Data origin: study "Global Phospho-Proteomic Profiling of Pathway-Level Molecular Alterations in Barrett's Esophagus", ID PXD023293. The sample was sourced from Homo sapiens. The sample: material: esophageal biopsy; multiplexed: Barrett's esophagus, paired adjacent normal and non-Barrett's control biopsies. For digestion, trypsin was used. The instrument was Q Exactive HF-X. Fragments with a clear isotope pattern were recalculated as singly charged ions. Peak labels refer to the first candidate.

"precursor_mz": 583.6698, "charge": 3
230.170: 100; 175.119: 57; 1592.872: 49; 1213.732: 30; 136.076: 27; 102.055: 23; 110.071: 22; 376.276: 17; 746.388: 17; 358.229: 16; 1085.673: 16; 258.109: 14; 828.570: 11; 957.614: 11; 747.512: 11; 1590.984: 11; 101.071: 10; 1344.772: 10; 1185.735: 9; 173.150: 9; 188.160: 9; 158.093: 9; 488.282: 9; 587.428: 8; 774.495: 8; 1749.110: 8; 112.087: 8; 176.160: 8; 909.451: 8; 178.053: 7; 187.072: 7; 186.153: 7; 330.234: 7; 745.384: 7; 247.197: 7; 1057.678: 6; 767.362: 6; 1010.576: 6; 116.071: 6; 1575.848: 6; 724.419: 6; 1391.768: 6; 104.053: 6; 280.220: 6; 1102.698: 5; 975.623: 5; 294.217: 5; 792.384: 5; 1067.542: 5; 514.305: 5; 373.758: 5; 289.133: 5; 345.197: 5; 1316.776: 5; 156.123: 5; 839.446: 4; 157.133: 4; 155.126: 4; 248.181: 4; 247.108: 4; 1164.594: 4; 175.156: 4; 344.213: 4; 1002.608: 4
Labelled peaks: [(175.119, "y1"), (792.384, "y6"), (1391.768, "y9"), (358.229, "b1"), (828.570, "b3"), (957.614, "b4"), (1085.673, "b5"), (1213.732, "b6"), (1344.772, "b7"), (158.093, "y1-NH3"), (289.133, "y2-NH3"), (330.234, "a1"), (1057.678, "a5"), (1185.735, "a6"), (1316.776, "a7"), (101.071, "imm. Q"), (102.055, "imm. E"), (104.053, "imm. M"), (112.087, "imm. R-NH3"), (230.170, "cleaved tag")]
Proposed peptide: (tmt)-QLK(tmt)EQQMVMR
Confidence: near certain
Bond coverage: 7 of 9
Neutral mass: 1747.988 Da